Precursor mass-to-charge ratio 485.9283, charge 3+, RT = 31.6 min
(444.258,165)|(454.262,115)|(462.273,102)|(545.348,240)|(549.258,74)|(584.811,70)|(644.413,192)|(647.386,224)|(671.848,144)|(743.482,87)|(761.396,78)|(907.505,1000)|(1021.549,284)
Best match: ISSFNPYGKW[Oxidation]IK (0.75)
Observed mass: 1454.763 Da
Fragment annotation: y7++ at 454.262, y3 at 462.273, b5 at 549.258, y9++ at 584.811, y5 at 647.386, y11++ at 671.848, int(PYGKW[Oxidation]I) at 761.396, y7 at 907.505, y8 at 1021.549

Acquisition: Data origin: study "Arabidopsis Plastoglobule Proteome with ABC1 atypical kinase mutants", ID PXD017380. The sample material stems from Arabidopsis thaliana. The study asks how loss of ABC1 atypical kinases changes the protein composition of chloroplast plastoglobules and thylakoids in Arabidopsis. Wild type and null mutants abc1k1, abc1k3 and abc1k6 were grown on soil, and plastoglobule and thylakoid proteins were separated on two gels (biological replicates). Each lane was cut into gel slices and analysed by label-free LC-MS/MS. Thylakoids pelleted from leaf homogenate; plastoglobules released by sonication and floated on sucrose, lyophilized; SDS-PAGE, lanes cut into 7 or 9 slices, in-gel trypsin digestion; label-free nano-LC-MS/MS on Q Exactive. The sample: strain: Col-0; time: 2.5 weeks growth; medium: soil, 16 hour photoperiod. Cleavage enzyme: trypsin. The spectra were recorded on Q Exactive.